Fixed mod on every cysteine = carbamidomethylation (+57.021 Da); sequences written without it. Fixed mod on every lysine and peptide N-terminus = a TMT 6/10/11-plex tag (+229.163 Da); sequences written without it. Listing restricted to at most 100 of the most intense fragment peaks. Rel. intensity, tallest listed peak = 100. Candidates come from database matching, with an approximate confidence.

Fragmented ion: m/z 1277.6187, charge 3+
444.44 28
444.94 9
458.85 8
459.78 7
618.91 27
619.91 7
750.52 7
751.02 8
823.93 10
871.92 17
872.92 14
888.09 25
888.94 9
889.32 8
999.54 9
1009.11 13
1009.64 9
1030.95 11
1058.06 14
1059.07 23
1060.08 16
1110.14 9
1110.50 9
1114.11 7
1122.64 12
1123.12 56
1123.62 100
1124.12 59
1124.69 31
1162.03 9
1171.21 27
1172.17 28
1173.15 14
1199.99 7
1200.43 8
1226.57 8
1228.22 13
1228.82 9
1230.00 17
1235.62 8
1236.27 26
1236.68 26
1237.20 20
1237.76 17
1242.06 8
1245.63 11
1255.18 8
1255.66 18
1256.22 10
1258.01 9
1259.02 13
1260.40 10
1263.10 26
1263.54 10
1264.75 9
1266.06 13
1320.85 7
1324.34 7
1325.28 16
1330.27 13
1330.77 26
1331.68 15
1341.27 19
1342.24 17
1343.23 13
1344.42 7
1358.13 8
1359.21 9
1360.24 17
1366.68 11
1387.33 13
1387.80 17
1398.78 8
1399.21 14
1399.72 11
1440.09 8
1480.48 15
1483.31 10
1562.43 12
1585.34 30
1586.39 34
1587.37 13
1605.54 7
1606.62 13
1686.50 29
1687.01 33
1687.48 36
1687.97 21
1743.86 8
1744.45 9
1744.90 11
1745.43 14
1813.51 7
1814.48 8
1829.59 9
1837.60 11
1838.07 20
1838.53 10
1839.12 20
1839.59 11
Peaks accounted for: 618.91: y5 | 888.09: y7 +IR | 444.44: y7²⁺ | 750.52: y13²⁺ | 1009.11: y18²⁺ | 1123.62: y20²⁺ +PM | 1236.27: y22²⁺ +PE | 1330.77: y24²⁺ +ST | 1387.33: y25²⁺ +L | 1605.54: y28²⁺ +SYW | 1687.01: y29²⁺ +Y | 1744.45: y30²⁺ +D | 458.85: b2 +ND | 871.92: b5 +YSY | 1058.06: b6 +W | 1171.21: b7 +L | 1359.21: b9 +ST | 1585.34: b11 +PE | 1813.51: b13 +PM | 1606.62: b26²⁺ | 619.91: y5 isotope | 888.94: y7 isotope | 1586.39: b11 isotope | 1814.48: b13 isotope
Possible peptides:
1. NDYSYWLSTPEPMPMSMAPITGEN(deam)IRPFISR (confidence 50%)
2. N(deam)DYSYWLSTPEPMPMSMAPITGENIRPFISR (confidence 15%)
The fragments leave the site open.

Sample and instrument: The biological source of the sample is Homo sapiens. Lens capsule and aqueous humor from cataract surgery patients with exfoliation syndrome or exfoliation glaucoma were compared with cataract controls using TMT proteomics. The aim was to define the composition of exfoliation material and find biomarkers. Sample conditions: material: lens capsule; fraction: 29% acetonitrile elution step. Proteolysis: trypsin. Peptides were fragmented with CID and the spectra were recorded on Orbitrap Fusion. Fragment m/z values are accurate only to about 0.5.